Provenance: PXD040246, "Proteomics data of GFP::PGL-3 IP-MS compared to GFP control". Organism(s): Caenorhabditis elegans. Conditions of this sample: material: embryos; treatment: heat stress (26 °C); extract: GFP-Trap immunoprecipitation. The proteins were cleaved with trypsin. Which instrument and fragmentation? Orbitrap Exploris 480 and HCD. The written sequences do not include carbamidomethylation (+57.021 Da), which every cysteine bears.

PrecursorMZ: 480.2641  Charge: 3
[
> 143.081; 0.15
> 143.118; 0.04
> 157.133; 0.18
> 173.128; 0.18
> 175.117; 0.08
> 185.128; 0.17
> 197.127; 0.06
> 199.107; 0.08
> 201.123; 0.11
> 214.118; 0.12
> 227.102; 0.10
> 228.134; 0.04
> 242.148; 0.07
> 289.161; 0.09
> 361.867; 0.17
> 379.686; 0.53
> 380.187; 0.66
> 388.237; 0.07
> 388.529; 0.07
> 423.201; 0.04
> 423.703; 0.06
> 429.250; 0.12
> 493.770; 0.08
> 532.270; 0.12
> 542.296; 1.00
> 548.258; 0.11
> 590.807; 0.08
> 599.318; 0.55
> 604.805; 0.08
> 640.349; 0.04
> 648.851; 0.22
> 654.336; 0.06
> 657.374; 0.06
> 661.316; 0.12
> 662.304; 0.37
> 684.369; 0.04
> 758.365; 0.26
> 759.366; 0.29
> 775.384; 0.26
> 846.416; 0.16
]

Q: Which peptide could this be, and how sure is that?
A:
- AAVNPESIAASRPR 0.99

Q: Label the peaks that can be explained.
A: 143.081 [b2], 175.117 [y1], 242.148 [b3], 429.250 [y8²⁺], 493.770 [y9²⁺], 542.296 [y10²⁺], 590.807 [y11-NH3²⁺], 599.318 [y11²⁺], 640.349 [y6-NH3], 648.851 [y12²⁺], 657.374 [y6], 684.369 [y13²⁺]

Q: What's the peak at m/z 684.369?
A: mz=684.369; ion=y13²⁺; description=the last 13 residues (AVNPESIAASRPR), charge 2+

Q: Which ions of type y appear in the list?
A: y1, y6, y8, y9, y10, y11, y12 and y13.